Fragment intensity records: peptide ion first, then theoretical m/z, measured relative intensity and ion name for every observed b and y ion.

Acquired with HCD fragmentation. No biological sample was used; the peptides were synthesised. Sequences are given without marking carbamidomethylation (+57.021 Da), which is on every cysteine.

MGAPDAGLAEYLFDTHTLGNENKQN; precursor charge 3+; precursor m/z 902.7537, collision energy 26
133.061:6.1% y1
189.069:57.9% b2
260.106:66.9% b3
261.119:12.4% y2
389.214:6.7% y3
503.257:12.1% y4
543.223:9.7% b6
628.305:10.7% y11++
759.353:13.6% y13++
803.364:18.2% y7
815.895:11.1% y14++
897.426:25.7% y15++
916.448:7.9% y8
961.948:27.2% y16++
997.466:51.9% y17++
1017.496:12.3% y9
1054.008:17.7% y18++
1082.519:59.9% y19++
1118.037:39.6% y20++
1175.551:24.1% y21++
1224.077:100.0% y22++
1255.603:8.7% y11
1288.107:27.7% y24++
1517.698:9.3% y13

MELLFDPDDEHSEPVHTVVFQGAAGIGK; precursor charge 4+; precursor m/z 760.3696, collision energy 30
147.113:14.2% y1
204.134:16.1% y2
261.090:100.0% b2
374.174:44.4% b3
374.240:7.2% y4
445.277:9.2% y5
573.336:13.8% y7
642.857:12.0% y13++
701.394:3.6% y8
764.041:32.3% y22+++
802.384:6.5% y23+++
848.462:26.9% y9
851.407:11.6% y24+++
889.101:4.2% y25+++
917.484:4.8% y18++
947.531:23.3% y10
1046.599:12.1% y11
1145.559:26.9% y22++
1147.647:11.7% y12

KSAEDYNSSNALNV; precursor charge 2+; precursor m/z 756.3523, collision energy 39
118.086:16.5% y1
216.134:12.4% b2
232.129:100.0% y2
287.171:9.3% b3
416.214:24.8% b4
448.193:13.8% b8++
531.241:53.0% b5
584.249:38.7% b11++
694.304:61.0% b6
808.347:49.2% b7
895.379:33.2% b8
982.411:26.5% b9
1096.454:32.9% b10
1167.491:33.4% b11

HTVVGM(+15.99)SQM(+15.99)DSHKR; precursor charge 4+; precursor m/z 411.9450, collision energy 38
175.119:100.0% y1
220.640:18.9% y3++
239.114:88.0% b2
264.156:38.4% y4++
303.214:46.6% y2
321.670:9.2% y5++
338.182:70.2% b3
395.187:6.0% y6++
437.251:12.9% b4
494.272:53.2% b5
502.733:12.5% y8++
503.238:11.9% y13+++
527.305:54.8% y4
642.332:43.8% y5
789.367:16.7% y6

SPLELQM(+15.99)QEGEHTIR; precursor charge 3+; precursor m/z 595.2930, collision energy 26
175.119:11.7% y1
185.092:49.6% b2
263.658:7.2% y4++
288.203:7.6% y2
298.176:28.8% b3
356.690:13.9% y6++
389.251:10.6% y3
421.212:2.7% y7++
427.219:39.1% b4
485.241:6.1% y8++
526.310:15.2% y4
540.303:15.9% b5
558.759:32.3% y9++
622.788:44.7% y10++
668.361:8.9% b6
679.330:95.3% y11++
698.314:2.8% b12++
712.374:50.6% y6
743.851:100.0% y12++
748.838:2.2% b13++
800.393:88.5% y13++
805.380:2.8% b14++
815.397:4.5% b7
841.416:13.1% y7
848.920:6.6% y14++
943.455:3.4% b8
969.475:10.2% y8
1116.510:7.2% y9

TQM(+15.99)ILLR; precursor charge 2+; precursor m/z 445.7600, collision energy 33
175.119:51.5% y1
230.114:63.2% b2
257.689:0.8% y4++
288.203:40.2% y2
331.207:4.4% y5++
377.149:14.7% b3
395.236:3.6% y6++
401.287:79.9% y3
490.233:1.6% b4
514.371:94.9% y4
661.407:100.0% y5
789.465:7.7% y6

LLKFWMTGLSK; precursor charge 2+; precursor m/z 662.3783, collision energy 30
147.113:16.0% y1
227.175:11.2% b2
234.145:18.7% y2
347.229:1.9% y3
355.270:8.5% b3
404.250:9.7% y4
502.339:25.1% b4
505.298:19.5% y5
549.294:95.5% y9++
605.836:19.8% y10++
636.339:31.5% y6
688.418:2.1% b5
822.418:62.6% y7
969.486:100.0% y8
1090.612:3.4% b9
1097.581:50.6% y9
1210.665:3.3% y10

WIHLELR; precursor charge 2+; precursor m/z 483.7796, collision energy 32
175.119:9.3% y1
288.203:27.4% y2
300.171:2.9% b2
334.198:100.0% y5++
390.740:9.6% y6++
417.246:15.7% y3
437.230:10.5% b3
530.330:42.2% y4
550.314:0.9% b4
667.389:83.4% y5
679.356:1.2% b5
780.473:12.0% y6
792.440:0.2% b6